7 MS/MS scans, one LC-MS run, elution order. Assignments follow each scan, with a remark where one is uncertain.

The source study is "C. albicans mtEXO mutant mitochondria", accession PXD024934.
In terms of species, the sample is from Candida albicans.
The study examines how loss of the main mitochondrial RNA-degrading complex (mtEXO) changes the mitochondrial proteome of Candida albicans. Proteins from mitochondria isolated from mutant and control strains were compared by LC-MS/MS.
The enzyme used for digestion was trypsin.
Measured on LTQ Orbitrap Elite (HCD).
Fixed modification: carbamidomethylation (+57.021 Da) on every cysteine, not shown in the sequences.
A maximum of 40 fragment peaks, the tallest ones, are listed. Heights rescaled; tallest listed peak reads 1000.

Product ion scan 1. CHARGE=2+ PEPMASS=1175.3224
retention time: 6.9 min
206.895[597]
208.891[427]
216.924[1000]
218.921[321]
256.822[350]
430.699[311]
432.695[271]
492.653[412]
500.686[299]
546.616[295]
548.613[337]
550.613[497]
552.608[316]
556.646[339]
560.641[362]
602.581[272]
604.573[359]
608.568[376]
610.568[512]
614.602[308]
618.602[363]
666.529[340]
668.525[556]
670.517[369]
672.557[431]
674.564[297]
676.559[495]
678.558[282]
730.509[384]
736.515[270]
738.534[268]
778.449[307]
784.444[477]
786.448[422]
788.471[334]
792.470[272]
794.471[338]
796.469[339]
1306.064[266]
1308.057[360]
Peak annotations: no assignments
Match: no reliable match
Neutral mass: 2348.630 Da

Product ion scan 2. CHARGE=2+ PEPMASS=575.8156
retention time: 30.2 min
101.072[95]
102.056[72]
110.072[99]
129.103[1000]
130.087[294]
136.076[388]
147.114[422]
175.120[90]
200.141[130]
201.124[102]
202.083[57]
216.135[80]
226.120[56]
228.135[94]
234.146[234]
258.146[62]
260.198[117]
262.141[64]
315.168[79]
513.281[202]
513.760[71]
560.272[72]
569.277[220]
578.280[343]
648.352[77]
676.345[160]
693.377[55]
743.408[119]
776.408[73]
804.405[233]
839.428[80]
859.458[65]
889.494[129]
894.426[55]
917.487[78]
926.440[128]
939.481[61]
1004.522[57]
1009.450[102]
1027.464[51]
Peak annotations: {"y1 +K": 147.114, "y2 +S": 234.146, "b4": 513.281, "b5 +Y": 676.345, "b6 +Q": 804.405, "b7 +L": 917.487, "b8 +S": 1004.522, "y1-18": 129.103, "y1-17": 130.087, "y2-18": 216.135, "a5": 648.352, "a6": 776.408, "a7": 889.494, "imm. Q": 101.072, "imm. E": 102.056, "imm. Y": 136.076}
Match: RIENYQLSK (fairly confident, 90%)
Bond coverage: 5 of 8
Neutral mass: 1149.617 Da

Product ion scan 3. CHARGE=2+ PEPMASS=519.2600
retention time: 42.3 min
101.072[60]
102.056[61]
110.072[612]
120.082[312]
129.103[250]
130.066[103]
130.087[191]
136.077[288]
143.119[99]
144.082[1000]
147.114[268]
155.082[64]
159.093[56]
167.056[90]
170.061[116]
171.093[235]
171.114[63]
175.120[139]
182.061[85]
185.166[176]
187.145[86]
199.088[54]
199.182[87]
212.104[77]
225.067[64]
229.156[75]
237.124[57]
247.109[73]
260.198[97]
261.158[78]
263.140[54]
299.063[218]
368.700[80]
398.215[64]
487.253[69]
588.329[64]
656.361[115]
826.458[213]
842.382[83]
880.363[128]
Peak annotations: {"y1 +R": 175.120, "b5": 487.253, "imm. F": 120.082}
Match: TGTINFNDR (doubtful, 35%)
Neutral mass: 1036.505 Da

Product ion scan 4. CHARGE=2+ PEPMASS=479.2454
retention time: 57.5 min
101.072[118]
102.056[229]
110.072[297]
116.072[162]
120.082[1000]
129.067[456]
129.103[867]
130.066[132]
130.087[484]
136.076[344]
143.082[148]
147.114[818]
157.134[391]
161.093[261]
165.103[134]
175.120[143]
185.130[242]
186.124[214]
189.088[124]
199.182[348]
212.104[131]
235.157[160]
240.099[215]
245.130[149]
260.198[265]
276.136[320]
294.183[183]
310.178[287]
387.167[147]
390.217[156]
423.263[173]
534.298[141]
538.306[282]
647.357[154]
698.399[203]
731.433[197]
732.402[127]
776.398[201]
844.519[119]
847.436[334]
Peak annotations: {"y1 +K": 147.114, "y2 +F": 294.183, "y4 +PF": 538.306, "b2 +TS": 189.088, "y1-18": 129.103, "y1-17": 130.087, "a2": 161.093, "imm. E": 102.056, "imm. F": 120.082}
Match: TSTEPFFK selected as M+1 (doubtful, 30%); alternatively QKYNYNK (doubtful, 20%)
Another sequence also explains some of the peaks.
Neutral mass: 956.476 Da (M+1 peak)

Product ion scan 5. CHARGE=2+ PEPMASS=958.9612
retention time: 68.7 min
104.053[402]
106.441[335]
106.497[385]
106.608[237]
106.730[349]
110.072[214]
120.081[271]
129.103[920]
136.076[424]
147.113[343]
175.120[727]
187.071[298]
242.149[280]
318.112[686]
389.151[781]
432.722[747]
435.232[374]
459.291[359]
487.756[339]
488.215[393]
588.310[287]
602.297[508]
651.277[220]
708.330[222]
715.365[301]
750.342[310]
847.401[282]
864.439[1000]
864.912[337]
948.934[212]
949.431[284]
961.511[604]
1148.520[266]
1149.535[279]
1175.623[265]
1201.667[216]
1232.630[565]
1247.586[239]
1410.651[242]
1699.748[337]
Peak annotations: no assignments
Match: unidentified
Neutral mass: 1915.908 Da

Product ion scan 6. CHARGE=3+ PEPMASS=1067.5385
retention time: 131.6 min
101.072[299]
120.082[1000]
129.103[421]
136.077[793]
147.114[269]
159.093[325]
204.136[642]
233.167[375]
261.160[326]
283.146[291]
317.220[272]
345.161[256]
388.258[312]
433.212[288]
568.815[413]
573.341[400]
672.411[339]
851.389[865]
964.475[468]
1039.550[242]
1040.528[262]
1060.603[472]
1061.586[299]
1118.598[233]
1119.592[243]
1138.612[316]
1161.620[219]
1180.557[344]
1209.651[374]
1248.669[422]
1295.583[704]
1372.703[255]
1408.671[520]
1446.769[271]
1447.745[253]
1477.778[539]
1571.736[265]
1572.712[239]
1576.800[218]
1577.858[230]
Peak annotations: no assignments
Match: not identified
Neutral mass: 3199.594 Da

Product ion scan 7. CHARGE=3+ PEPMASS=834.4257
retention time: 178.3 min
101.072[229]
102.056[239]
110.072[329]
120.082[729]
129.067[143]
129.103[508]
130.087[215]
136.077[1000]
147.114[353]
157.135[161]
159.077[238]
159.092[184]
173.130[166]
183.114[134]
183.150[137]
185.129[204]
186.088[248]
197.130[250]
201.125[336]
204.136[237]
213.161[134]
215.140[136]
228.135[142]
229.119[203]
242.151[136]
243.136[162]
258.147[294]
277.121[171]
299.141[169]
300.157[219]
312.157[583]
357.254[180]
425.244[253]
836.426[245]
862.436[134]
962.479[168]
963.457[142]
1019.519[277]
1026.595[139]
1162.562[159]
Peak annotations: no assignments
Match: no confident match
Neutral mass: 2500.255 Da